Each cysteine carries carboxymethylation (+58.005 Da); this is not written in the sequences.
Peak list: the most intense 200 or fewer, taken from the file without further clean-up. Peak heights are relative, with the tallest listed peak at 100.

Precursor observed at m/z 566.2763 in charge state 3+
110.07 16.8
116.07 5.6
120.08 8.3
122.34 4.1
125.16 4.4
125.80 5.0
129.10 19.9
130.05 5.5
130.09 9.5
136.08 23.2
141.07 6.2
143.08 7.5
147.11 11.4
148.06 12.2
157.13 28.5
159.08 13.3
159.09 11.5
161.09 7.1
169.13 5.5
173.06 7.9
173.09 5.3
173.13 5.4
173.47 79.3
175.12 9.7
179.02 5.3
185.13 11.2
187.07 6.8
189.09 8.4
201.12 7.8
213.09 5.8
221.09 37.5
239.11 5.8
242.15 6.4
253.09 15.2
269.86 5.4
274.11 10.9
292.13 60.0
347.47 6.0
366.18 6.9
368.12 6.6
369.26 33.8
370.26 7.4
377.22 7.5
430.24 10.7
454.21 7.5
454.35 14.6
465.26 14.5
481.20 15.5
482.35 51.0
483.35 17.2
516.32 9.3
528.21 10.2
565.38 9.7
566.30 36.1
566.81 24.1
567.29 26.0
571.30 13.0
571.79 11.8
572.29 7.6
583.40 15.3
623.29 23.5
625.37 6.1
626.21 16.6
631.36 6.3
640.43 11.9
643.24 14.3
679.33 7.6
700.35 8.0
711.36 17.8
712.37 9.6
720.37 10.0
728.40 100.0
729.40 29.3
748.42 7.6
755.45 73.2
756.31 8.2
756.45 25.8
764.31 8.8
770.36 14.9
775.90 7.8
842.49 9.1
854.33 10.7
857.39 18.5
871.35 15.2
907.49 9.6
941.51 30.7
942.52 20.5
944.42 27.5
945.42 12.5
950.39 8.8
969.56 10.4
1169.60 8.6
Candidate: RIVITGDADIDHDQE
Reliability: 99%
Modifications: none; Precursor error: +0.4 ppm; Share of listed intensity explained: 32%; Order not fixed by the main ion series: R1-V3, H12-D13
Marked peaks: 148.06: y1, 528.21: y4, 643.24: y5, 756.31: y6, 871.35: y7, 369.26: b3, 482.35: b4, 583.40: b5, 640.43: b6, 755.45: b7, 941.51: b9, 711.36: b13²⁺, 130.05: y1-H2O, 626.21: y5-NH3, 854.33: y7-NH3, 454.35: a4, 274.11: int(TGD), 366.18: int(IDH), 368.12: int(DHD), 481.20: int(DIDH), 110.07: imm. H, 370.26: b3 isotope, 483.35: b4 isotope, 756.45: b7 isotope, 942.52: b9 isotope
Another precursor seems to contribute: STSSFSCLSR (2+), giving 175.12: y1, 189.09: b2, 623.29: y5, 770.36: y6, 857.39: y7, 944.42: y8

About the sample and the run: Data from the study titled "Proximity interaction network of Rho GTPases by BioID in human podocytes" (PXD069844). The sample originates from Homo sapiens. Conditions of this sample: material: immortalized podocytes, streptavidin pulldown; treatment: BioID bait Rac1; genotype: wild type. The peptides result from digestion with trypsin. Tandem mass spectra were obtained on Orbitrap Fusion.